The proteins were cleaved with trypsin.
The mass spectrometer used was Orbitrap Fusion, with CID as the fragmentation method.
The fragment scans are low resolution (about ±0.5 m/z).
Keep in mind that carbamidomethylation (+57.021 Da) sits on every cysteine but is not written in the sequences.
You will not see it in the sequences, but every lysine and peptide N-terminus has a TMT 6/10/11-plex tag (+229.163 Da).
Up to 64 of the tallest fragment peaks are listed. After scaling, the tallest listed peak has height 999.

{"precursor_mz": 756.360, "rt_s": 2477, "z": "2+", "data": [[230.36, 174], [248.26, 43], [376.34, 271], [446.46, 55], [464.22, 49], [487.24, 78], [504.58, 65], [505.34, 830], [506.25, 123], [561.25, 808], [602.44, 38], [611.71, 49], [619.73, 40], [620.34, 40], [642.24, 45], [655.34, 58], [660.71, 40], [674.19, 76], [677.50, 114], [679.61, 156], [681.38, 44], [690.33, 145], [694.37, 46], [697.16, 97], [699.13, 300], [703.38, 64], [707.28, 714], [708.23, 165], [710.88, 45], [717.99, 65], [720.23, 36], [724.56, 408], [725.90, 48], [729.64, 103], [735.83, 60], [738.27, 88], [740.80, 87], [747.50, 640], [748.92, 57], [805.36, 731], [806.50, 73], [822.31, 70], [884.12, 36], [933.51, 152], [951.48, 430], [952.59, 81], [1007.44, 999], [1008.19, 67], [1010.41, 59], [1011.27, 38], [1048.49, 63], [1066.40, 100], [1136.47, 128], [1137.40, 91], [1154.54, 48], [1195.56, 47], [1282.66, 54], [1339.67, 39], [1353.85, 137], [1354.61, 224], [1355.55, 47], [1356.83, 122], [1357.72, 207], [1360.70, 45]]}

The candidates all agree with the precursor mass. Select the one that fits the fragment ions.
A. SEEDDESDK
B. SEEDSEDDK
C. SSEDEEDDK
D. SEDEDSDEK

The answer is SEDEDSDEK, option D.

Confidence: 99%
Annotation:
* 376.34 = y_1
* 505.34 = y_2
* 620.34 = y_3
* 707.28 = y_4
* 822.31 = y_5
* 951.48 = y_6
* 1066.40 = y_7
* 1195.56 = y_8
* 561.25 = b_3
* 690.33 = b_4
* 805.36 = b_5
* 1007.44 = b_7
* 1136.47 = b_8
* 487.24 = y_2-H2O
* 602.44 = y_3-H2O
* 933.51 = y_6-H2O
* 1048.49 = y_7-H2O
* 747.50 = precursor-H2O²⁺
* 506.25 = y_2+i
* 708.23 = y_4+i
* 806.50 = b_5+i
* 952.59 = y_6+i
* 1137.40 = b_8+i